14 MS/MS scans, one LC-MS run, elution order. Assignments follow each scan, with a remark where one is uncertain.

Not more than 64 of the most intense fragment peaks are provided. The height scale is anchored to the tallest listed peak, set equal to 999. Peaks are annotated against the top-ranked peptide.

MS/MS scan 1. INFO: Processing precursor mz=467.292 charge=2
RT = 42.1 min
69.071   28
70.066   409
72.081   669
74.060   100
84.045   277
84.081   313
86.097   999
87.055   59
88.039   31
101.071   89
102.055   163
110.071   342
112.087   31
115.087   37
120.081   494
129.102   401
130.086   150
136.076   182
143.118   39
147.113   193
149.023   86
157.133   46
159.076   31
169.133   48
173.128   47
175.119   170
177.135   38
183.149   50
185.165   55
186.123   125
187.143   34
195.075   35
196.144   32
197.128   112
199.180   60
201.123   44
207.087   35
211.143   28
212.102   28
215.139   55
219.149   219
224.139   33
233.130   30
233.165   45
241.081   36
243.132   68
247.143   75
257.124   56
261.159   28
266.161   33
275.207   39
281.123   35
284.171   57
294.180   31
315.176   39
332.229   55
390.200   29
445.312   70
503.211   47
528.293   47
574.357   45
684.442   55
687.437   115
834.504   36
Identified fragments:
72.08 → Imm-V
84.05 → Imm-E-H2O
84.08 → Imm-K-NH3
86.10 → Imm-L/I
102.06 → Imm-E
120.08 → Imm-F
129.10 → y1-H2O
130.09 → y1-NH3
147.11 → y1
186.12 → int. GK
215.14 → int. LE-CO
219.15 → a2
233.17 → int. FL-CO
243.13 → int. LE
247.14 → b2
261.16 → int. FL
275.21 → y2
332.23 → y3
390.20 → int. FLE
445.31 → y4
574.36 → y5
687.44 → y6
834.50 → y7
Peptide: VFLEIGKK
Confidence in the match: highly likely, 95%
Chemical formula: C45H76N10O11
Intensity explained: 62%
Order not fixed by the main ion series: none

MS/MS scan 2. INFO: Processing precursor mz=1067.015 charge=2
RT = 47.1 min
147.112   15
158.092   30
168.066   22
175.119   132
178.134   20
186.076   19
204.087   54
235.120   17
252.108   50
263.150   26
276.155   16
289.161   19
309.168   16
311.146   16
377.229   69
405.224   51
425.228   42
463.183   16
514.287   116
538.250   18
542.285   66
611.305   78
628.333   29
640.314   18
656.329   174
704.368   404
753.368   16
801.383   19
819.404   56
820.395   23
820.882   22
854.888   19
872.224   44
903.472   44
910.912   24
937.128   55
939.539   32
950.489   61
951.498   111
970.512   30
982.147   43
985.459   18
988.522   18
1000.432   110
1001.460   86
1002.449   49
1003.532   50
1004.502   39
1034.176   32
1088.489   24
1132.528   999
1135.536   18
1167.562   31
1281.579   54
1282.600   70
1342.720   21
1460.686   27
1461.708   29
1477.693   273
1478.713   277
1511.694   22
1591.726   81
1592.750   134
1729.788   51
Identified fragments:
158.09 → y1-NH3
175.12 → y1
289.16 → y2
377.23 → a4
405.22 → b4
514.29 → a5
542.29 → b5
628.33 → a6
656.33 → b6
704.37 → y6
753.37 → b7
801.38 → y7-H2O
819.40 → y7
1001.46 → y19-H2O^2
1281.58 → y12
1460.69 → y14-NH3
1477.69 → y14
1591.73 → y15
Peptide: LGPHHNPVGGAYNN(+0.98)SNLTNR
Confidence in the match: highly likely, 85%
Other possibilities: none of these (less likely, 15%)
Chemical formula: C90H137N31O30
Intensity explained: 37%
Order not fixed by the main ion series: L1-H4, G9-N13, S15-T18

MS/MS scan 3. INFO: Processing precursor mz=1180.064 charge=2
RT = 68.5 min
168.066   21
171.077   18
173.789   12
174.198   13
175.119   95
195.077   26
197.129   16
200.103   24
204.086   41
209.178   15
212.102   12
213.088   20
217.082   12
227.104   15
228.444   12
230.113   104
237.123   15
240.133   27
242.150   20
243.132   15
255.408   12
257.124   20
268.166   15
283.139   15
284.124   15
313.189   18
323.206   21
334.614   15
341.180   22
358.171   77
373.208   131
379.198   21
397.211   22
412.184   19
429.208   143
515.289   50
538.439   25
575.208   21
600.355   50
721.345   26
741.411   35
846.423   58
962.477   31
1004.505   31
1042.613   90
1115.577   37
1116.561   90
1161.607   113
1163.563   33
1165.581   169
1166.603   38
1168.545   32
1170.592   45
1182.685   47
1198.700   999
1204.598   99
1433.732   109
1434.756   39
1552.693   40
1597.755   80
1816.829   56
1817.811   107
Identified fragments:
212.10 → b2-H2O
213.09 → b2-NH3
230.11 → b2
358.17 → b3
373.21 → y3
412.18 → b4-NH3
429.21 → b4
846.42 → y7
1168.55 → b10
Peptide: TQQAITYTC(+57.02)TETITDEKPEK picked at isotope +2
Confidence in the match: highly likely, 90%
Chemical formula: C99H161N25O39S
Intensity explained: 16%
Order not fixed by the main ion series: T1-Q2, I5-T10, E11-I13, T14-K17, P18-K20

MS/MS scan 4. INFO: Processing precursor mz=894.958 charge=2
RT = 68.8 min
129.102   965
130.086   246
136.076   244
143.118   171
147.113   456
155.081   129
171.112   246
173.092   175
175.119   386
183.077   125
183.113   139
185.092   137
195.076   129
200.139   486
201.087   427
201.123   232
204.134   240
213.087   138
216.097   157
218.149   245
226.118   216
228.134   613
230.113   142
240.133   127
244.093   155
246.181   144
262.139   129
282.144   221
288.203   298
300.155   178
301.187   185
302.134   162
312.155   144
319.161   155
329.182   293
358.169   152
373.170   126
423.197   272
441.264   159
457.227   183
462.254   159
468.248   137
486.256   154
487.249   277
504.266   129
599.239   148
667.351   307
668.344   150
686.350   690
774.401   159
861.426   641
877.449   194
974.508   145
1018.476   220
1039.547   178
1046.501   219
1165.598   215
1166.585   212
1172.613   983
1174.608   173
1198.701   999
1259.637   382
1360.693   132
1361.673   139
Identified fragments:
129.10 → y1-H2O
130.09 → y1-NH3
147.11 → y1
173.09 → a2
183.08 → b2-H2O
201.09 → b2
246.18 → y2
282.14 → b3-H2O
300.16 → b3
329.18 → int. VQT
358.17 → int. GSNV
457.23 → int. VEEV
486.26 → y4-H2O
504.27 → y4
861.43 → y8
974.51 → y9
1172.61 → y11
1259.64 → y12
1360.69 → y13
Peptide: EAVQTSPTIGSNVEEVK picked at isotope +1
Confidence in the match: almost certain, 98%
Chemical formula: C75H126N20O30
Intensity explained: 37%
Order not fixed by the main ion series: E1-A2, P7-T8, G10-V13

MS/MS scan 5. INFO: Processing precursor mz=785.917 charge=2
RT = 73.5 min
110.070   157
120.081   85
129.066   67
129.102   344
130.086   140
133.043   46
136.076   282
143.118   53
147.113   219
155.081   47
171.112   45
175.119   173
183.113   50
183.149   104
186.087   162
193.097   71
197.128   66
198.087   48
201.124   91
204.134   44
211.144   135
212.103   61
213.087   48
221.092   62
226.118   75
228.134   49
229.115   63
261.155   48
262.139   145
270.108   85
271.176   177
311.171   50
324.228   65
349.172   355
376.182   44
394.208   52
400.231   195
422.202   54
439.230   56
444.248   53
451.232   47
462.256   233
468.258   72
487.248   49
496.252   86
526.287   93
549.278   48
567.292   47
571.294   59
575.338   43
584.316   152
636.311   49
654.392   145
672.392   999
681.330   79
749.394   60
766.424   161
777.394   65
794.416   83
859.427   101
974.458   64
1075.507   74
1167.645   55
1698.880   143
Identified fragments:
129.07 → b2
129.10 → y1-H2O
130.09 → y1-NH3
147.11 → y1
186.09 → b3
228.13 → int. GGL
262.14 → y2
324.23 → int. IPL
349.17 → y3
444.25 → y4-H2O
462.26 → y4
526.29 → int. PLLSD
575.34 → y5
672.39 → y6
Peptide: AGGLGQM(+57.02)NIPLLSDK
Confidence in the match: more likely than not, 65%
Other possibilities: none of these (less likely, 35%)

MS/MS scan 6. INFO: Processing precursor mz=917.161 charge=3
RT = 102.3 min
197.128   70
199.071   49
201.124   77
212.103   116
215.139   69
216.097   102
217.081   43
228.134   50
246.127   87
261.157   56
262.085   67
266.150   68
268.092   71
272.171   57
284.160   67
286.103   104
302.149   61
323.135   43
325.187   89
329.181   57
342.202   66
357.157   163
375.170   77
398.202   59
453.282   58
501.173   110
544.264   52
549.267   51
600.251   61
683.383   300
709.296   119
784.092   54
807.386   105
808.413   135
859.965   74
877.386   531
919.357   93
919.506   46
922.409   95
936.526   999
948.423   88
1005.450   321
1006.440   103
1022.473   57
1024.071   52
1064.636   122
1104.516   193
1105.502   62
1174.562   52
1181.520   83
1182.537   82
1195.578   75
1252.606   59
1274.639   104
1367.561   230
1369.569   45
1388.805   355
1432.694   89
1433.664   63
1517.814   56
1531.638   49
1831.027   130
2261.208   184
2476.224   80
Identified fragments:
197.13 → b2-H2O
215.14 → b2
325.19 → int. PNL
329.18 → int. LSQ
342.20 → y6^2
357.16 → b3-H2O
375.17 → b3
453.28 → int. PNLK
683.38 → y6
919.51 → y9-NH3
936.53 → y9
1064.64 → y10
1388.81 → y13
1517.81 → y14
1831.03 → y17
2261.21 → y21
Peptide: LTC(+57.02)LSQSQLSLEPNLKPGVPGERPK picked at isotope +1
Confidence in the match: more likely than not, 75%
Other possibilities: LTC(+57.02)LSQSQ(+0.98)LSLEPNLKPGVPGERPK (less likely, 10%); none of these (less likely, 15%)
The 1 Da shift has two readings: isotope or deamidation.

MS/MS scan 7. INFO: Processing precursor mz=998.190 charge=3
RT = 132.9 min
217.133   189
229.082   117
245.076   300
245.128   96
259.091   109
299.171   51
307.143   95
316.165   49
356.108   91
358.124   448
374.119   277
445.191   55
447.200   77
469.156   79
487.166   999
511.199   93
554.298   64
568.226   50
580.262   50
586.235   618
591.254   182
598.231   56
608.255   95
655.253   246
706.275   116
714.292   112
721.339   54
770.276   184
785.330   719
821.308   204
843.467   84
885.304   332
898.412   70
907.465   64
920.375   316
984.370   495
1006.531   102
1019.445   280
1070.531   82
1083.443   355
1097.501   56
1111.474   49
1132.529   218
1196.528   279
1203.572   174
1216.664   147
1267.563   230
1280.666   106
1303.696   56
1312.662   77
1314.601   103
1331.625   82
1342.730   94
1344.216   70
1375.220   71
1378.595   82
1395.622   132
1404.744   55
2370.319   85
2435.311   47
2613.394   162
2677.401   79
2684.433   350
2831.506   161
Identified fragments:
217.13 → a2
245.13 → b2
316.17 → b3
843.47 → y9-CH4SO
907.47 → y9
1006.53 → y10-CH4SO
1070.53 → y10
1216.66 → y12-CH4SO
1280.67 → y12
1303.70 → y13-CH4SO
1312.66 → b13
1404.74 → y14-CH4SO
2370.32 → y23-CH4SO
2613.39 → y26-CH4SO
2677.40 → y26
2684.43 → y27-CH4SO
2831.51 → y28-CH4SO
Peptide: PFAGGESVSQRPVVITSPIYGSM(+15.99)TGIIGR
Confidence in the match: about even, 60%
Other possibilities: none of these (about even, 40%)

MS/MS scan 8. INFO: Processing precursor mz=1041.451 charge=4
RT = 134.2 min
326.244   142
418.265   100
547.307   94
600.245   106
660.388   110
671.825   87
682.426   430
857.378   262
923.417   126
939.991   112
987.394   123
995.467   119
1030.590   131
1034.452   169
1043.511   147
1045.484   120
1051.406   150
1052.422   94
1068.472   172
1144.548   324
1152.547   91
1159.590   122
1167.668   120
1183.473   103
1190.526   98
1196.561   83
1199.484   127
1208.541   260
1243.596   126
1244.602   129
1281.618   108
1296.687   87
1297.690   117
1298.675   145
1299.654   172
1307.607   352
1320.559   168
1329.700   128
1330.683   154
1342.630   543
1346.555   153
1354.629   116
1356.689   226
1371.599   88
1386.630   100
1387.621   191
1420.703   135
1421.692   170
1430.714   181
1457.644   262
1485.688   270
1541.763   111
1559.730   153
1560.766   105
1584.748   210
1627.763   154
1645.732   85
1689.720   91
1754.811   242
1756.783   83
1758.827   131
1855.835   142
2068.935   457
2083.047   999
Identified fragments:
857.38 → y7
1034.45 → y18^2
1051.41 → b10
1320.56 → y11
1457.64 → y12
1754.81 → y15
1855.84 → y16
Peptide: GYHGFTSDADMLDASGTGPVDPDTPVTHSNFDYQGGNYR picked at isotope +1
Confidence in the match: about even, 40%
Other possibilities: none of these (about even, 60%)

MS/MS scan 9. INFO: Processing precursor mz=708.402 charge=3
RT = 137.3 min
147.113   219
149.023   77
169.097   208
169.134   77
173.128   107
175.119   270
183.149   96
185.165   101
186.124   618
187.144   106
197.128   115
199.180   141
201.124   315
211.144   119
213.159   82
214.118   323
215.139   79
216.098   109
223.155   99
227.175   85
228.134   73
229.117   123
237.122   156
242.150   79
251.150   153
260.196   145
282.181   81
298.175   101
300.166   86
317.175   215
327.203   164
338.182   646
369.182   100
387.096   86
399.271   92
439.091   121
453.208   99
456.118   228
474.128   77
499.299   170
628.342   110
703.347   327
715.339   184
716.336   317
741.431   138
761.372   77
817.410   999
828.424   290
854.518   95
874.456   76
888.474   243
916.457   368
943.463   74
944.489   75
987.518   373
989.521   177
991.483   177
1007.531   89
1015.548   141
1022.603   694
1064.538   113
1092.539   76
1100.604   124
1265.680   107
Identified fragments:
175.12 → y1
223.16 → a2
251.15 → b2
282.18 → int. AIP
369.18 → y3-NH3
453.21 → int. IDSH
499.30 → y4
628.34 → y5
703.35 → b6
741.43 → y6
817.41 → b7
854.52 → y7
888.47 → a8
916.46 → b8
987.52 → b9
1022.60 → y9
1100.60 → b10
Peptide: HLIDSHNVAIPAILEIPNR picked at isotope +1
Confidence in the match: almost certain, 99%
Chemical formula: C95H156N28O27
Intensity explained: 38%
Order not fixed by the main ion series: H1-L2, I3-H6, P11-A12, I16-N18

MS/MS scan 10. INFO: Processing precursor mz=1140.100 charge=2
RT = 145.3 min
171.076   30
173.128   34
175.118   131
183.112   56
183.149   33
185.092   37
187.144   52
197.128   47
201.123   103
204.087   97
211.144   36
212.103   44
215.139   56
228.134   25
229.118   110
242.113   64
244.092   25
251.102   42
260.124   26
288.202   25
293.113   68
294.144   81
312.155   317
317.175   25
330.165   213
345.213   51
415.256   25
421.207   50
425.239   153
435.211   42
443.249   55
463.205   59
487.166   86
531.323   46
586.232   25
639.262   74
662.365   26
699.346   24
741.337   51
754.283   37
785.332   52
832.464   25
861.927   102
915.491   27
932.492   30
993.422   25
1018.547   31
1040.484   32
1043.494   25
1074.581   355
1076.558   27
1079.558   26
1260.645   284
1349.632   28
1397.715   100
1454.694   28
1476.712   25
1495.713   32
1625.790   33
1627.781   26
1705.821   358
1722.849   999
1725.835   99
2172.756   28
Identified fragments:
175.12 → y1
183.15 → int. IP-CO
187.14 → int. TL-CO
197.13 → int. TL-H2O
201.12 → a2
211.14 → int. IP
212.10 → int. PN
215.14 → int. TL
229.12 → b2
288.20 → y2
312.16 → b3-H2O
330.17 → b3
415.26 → a4
425.24 → b4-H2O
443.25 → b4
463.21 → int. PNNH
531.32 → y5
662.37 → y6
832.46 → y8
861.93 → y16^2
1074.58 → y11
1260.65 → y12
1397.72 → y13
1625.79 → y15
1705.82 → y16-NH3
1722.85 → y16
Peptide: EVTLIPNNHWGGQGLMGVSIR picked at isotope +1
Confidence in the match: almost certain, 99%
Chemical formula: C100H160N30O29S
Intensity explained: 70%
Order not fixed by the main ion series: E1-V2, G11-Q13, G14-L15, G17-S19

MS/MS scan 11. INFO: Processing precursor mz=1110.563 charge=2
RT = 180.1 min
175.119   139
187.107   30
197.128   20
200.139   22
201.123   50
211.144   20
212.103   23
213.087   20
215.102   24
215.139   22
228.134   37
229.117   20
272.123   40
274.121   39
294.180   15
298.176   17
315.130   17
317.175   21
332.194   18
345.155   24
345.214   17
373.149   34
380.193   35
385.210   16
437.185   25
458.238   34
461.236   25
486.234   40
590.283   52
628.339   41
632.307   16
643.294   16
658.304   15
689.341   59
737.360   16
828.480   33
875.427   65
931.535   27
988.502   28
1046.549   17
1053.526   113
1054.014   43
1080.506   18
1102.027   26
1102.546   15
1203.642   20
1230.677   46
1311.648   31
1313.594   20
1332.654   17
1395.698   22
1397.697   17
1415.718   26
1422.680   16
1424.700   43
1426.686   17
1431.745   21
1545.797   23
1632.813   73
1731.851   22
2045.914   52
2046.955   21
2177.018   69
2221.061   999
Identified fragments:
200.14 → y2-H2O
201.12 → y2-NH3
332.19 → y3
461.24 → y4
590.28 → y5
689.34 → y6
875.43 → y7
988.50 → y8
1431.75 → y12
Peptide: VGSTSENITQTILWVEENAK picked at isotope +1
Confidence in the match: highly likely, 85%
Other possibilities: none of these (less likely, 15%)
Chemical formula: C96H155N25O35
Intensity explained: 11%
Order not fixed by the main ion series: V1-I8, T9-I12, N18-K20

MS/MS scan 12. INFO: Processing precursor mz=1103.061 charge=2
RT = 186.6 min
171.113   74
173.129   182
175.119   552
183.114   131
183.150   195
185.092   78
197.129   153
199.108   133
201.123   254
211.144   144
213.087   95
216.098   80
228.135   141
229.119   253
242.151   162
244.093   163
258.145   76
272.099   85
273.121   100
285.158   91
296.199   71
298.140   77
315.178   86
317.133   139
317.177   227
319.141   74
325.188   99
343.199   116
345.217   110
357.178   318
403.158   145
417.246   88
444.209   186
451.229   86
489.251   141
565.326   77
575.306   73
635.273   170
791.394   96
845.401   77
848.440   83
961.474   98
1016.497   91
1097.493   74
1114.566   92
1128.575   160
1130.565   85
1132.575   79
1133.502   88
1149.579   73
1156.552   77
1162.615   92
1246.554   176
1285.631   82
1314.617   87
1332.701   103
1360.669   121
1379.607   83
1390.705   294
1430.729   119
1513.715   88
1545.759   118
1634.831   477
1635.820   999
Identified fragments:
175.12 → y1
201.12 → a2
229.12 → b2
325.19 → int. QLT-H2O
343.20 → int. QLT
357.18 → b3
417.25 → y3
1130.57 → y9
1285.63 → b11-H2O
1390.71 → y11
1545.76 → b13
1634.83 → y13
Peptide: VEQLTPFPYDLIQ(+0.98)QDLER
Confidence in the match: less likely, 35%
Other possibilities: VEQLTPFPYDLIQQ(+0.98)DLER (less likely, 30%); none of these (less likely, 35%)
Positional isomers that this scan does not fully resolve.

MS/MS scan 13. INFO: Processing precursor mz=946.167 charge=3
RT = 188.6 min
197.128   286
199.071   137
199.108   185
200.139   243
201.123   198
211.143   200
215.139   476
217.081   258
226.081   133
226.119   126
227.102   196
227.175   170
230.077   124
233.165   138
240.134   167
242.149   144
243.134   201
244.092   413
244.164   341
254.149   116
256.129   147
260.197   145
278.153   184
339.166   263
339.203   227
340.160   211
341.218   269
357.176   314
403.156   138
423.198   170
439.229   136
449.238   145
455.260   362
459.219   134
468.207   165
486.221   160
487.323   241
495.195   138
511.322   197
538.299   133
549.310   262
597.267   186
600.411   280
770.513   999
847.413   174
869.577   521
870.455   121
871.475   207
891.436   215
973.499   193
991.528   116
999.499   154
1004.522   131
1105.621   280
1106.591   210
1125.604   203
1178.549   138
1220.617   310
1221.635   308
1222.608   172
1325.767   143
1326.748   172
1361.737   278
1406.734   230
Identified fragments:
215.14 → a2
243.13 → b2
278.15 → y2
339.17 → b3-H2O
357.18 → b3
468.21 → b4-H2O
486.22 → b4
549.31 → y5
1105.62 → y10
1220.62 → y11
Peptide: EINELATAKPSTFNVDGC(+57.02)LLLSAIMK picked at isotope +1
Confidence in the match: more likely than not, 75%
Other possibilities: EINELATAKPSTFN(+0.98)VDGC(+57.02)LLLSAIMK (less likely, 5%); none of these (less likely, 20%)
The 1 Da shift has two readings: isotope or deamidation.

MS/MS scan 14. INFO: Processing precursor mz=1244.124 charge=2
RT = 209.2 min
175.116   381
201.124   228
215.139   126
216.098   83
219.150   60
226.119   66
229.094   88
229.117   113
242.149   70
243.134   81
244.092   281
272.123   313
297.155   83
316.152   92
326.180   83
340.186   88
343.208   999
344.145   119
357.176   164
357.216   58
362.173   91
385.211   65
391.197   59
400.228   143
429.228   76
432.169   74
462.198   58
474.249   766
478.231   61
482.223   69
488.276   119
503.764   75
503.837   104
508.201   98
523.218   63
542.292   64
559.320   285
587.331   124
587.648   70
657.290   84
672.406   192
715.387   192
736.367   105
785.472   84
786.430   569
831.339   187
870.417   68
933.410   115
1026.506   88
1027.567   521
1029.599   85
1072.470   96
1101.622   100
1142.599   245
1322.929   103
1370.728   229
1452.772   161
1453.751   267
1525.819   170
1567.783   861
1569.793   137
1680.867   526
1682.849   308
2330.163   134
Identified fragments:
175.12 → y1
272.12 → b3
326.18 → y3-NH3
343.21 → y3
344.15 → int. DLD
357.18 → int. LDQ
385.21 → b4
474.25 → y4
482.22 → b5-H2O
587.33 → y5
715.39 → y6
786.43 → y7
1027.57 → y9
1142.60 → y10
1567.78 → y14-CH4SO
1680.87 → y15-CH4SO
Peptide: GVDLDQLLDM(+15.99)NLDQIAQLMPAR picked at isotope +2
Confidence in the match: more likely than not, 65%
Other possibilities: GVDLDQLLDM(+15.99)N(+0.98)LDQIAQLMPAR picked at isotope +1 (less likely, 15%); GVDLDQ(+0.98)LLDM(+15.99)NLDQIAQLMPAR picked at isotope +1 (less likely, 10%)
The 1 Da shift has two readings: isotope or deamidation.

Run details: Source species: Schistosoma mansoni. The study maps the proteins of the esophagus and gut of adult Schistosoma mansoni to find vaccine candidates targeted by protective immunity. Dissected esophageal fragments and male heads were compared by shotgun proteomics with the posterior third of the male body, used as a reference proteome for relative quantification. The proteins had been digested by trypsin.